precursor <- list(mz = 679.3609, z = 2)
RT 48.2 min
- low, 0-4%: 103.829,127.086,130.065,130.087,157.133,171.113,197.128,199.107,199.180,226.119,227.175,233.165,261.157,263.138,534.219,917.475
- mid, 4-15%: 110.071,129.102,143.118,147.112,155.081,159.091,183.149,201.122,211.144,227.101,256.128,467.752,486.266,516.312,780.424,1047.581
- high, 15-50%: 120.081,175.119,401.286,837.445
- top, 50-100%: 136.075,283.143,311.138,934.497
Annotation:
175.12,y1 +R
401.29,y3 +LL
516.31,y4 +D
780.42,y6 +TY
837.45,y7 +G
934.50,y8 +P
467.75,y8++
1047.58,y9 +L
311.14,b2 +YF
917.48,y8-NH3
283.14,a2
127.09,int(PG-CO)
155.08,int(PG)
183.15,int(LP-CO)
199.18,int(LL-CO)
211.14,int(LP)
227.18,int(LL)
233.17,int(FL-CO)
256.13,int(PGT)
261.16,int(FL)
534.22,int(PGTYD)
120.08,immonium F
136.08,immonium Y
Peptide candidates:
1. YFLPGTYDLLR | firm
Modifications: none; Formula: C66H96N14O17; Monoisotopic mass: 1356.7078 Da; Precursor mass error: -0.4 ppm; Share of listed intensity explained: 86%; Cleavages seen: 7 of 10; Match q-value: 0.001; Protein: PPPDE domain-containing protein (PCOR1329_LOCUS50375, A0ABN9UPD5)

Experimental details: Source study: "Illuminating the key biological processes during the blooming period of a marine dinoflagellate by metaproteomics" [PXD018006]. Species sampled: Prorocentrum donghaiense. Sample details: material: cells (field phytoplankton); setting: coastal sea, dinoflagellate bloom area; extract: tryptic peptides, high-pH reversed-phase fraction. Proteins were proteolysed with trypsin. Run on Q Exactive HF, fragmented with HCD.